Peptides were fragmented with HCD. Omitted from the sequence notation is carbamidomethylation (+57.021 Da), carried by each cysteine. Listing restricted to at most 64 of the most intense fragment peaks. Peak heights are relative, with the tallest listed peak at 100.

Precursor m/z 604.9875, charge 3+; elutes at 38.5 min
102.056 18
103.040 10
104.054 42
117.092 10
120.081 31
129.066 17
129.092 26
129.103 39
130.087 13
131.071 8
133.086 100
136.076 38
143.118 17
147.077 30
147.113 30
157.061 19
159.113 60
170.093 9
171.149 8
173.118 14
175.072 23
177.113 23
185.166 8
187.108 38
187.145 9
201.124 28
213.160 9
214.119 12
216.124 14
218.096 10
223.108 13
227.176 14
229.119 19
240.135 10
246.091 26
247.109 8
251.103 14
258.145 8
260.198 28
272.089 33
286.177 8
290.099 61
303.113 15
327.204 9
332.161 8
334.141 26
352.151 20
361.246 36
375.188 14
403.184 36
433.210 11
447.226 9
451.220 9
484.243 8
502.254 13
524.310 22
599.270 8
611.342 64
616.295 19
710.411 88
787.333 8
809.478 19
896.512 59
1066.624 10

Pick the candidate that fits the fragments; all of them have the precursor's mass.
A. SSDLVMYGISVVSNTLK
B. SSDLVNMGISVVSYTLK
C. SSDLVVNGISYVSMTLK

B

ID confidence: 0.99
What each peak is: y6 = 710.41; y5 = 611.34; b3 = 290.10; internal-SV-CO = 159.11; y8 = 896.51; immonium M = 104.05; y1-H2O = 129.10; internal-SV = 187.11; immonium Y = 136.08; b4 = 403.18; y3 = 361.25; b3-H2O = 272.09; y1 = 147.11; a2 = 147.08; y2 = 260.20; internal-IS = 201.12; internal-SYT-H2O = 334.14; internal-NM = 246.09; b2 = 175.07; y4 = 524.31; internal-SYT = 352.15; b6 = 616.30; b2-H2O = 157.06; y7 = 809.48; internal-DL = 229.12; internal-NMG = 303.11; a4 = 375.19; internal-SY = 251.10; b5 = 502.25; y1-NH3 = 130.09; internal-SY-CO = 223.11; internal-VN = 214.12; internal-NM-CO = 218.10; y10 = 1066.62; internal-GIS-H2O = 240.14; internal-LV = 213.16; internal-LVN = 327.20; internal-VSYT = 451.22; b6-NH3 = 599.27; internal-SVV = 286.18; b8-NH3 = 787.33; internal-GIS = 258.15; b5-H2O = 484.24; internal-LV-CO = 185.17